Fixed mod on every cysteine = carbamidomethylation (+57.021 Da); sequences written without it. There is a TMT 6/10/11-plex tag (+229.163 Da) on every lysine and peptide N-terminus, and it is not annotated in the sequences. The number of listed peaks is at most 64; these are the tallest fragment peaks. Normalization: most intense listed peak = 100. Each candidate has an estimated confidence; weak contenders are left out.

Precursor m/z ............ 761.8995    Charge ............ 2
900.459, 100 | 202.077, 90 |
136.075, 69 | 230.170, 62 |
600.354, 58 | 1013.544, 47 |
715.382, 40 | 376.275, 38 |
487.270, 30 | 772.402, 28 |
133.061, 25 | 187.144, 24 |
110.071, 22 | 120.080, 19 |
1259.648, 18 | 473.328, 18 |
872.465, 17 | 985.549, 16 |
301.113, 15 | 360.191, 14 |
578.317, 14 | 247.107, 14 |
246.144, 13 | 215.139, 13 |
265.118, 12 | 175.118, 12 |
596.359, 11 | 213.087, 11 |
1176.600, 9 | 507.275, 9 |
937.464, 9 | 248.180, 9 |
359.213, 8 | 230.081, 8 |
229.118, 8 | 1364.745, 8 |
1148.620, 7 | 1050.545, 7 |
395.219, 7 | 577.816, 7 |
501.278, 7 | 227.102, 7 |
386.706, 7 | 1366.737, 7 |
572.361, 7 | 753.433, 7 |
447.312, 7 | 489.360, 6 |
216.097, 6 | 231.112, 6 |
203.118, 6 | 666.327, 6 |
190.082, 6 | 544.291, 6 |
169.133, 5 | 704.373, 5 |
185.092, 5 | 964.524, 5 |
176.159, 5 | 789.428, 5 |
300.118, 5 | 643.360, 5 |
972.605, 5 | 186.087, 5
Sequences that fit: {"EQIDGQLYTLN": 0.99}
Calculated monoisotopic mass: 1521.7878 Da | Error: -2.2 ppm | Bond coverage: 10 of 10 | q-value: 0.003 | Precursor neutral mass: 1521.784 Da | Peptide ends: one end was not made by the enzyme | Order not shown by the fragments: none
Fragment matches: 133.061 is y1, 246.144 is y2, 359.213 is b1, 487.270 is b2, 600.354 is b3, 715.382 is b4, 772.402 is b5, 900.459 is b6, 1013.544 is b7, 1176.600 is b8, 229.118 is y2-NH3, 1259.648 is b9-H2O, 572.361 is a3, 872.465 is a6, 985.549 is a7, 1148.620 is a8, 186.087 is internal GQ, 187.144 is internal TL-CO, 215.139 is internal TL, 247.107 is internal YT-H2O, 265.118 is internal YT, 301.113 is internal DGQ, 136.075 is Y immonium, 230.170 is tag ion

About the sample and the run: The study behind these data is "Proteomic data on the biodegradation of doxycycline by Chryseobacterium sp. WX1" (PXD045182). Species of origin: Chryseobacterium sp. P567. Sample details: strain: WX1; material: cells; time: 24 h; medium: doxycycline degradation medium. The proteins had been digested by trypsin. The measurements used Orbitrap Exploris 480 as the mass spectrometer and HCD for fragmentation.